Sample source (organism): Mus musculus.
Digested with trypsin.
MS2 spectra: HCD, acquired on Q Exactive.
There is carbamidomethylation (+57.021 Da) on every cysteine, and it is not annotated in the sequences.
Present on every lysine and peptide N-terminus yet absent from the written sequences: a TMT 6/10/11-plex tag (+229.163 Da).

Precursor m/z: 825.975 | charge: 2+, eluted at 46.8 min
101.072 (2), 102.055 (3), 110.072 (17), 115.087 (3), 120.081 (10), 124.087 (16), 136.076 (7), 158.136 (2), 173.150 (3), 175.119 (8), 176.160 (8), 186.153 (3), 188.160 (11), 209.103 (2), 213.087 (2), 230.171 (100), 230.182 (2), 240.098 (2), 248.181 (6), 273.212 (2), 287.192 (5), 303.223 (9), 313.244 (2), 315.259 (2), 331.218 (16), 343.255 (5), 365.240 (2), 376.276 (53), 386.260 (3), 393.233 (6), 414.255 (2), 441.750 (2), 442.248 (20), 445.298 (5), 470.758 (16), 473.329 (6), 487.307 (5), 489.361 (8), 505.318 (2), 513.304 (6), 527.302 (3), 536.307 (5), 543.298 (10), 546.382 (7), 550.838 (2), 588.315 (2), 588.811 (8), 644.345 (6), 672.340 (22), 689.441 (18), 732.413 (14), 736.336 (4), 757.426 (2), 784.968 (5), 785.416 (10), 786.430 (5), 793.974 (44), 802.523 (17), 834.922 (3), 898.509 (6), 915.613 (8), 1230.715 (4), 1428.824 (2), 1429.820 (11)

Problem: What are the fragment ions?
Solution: immonium E = 102.06, intact tag = 230.17, a1 = 303.22, b1 = 331.22, y1 = 376.28, b2-CH4SO = 414.26, y2 = 489.36, b3-CH4SO = 543.30, y3 = 546.38, b4-CH4SO = 672.34, y4 = 689.44, b4 = 736.34, precursor-CH4SO(2+) = 793.97, y5 = 802.52, b6-CH4SO = 898.51, y6 = 915.61

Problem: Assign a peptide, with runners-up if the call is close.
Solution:
* TM[+15.9949]EEILE[+14.0157]GLK, 90%

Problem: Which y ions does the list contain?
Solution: y1, y2, y3, y4, y5 and y6.

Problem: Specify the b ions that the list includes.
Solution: b1 and b4.

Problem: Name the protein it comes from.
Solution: Serine protease inhibitor A3K (Serpina3k, P07759), residues 94 to 103.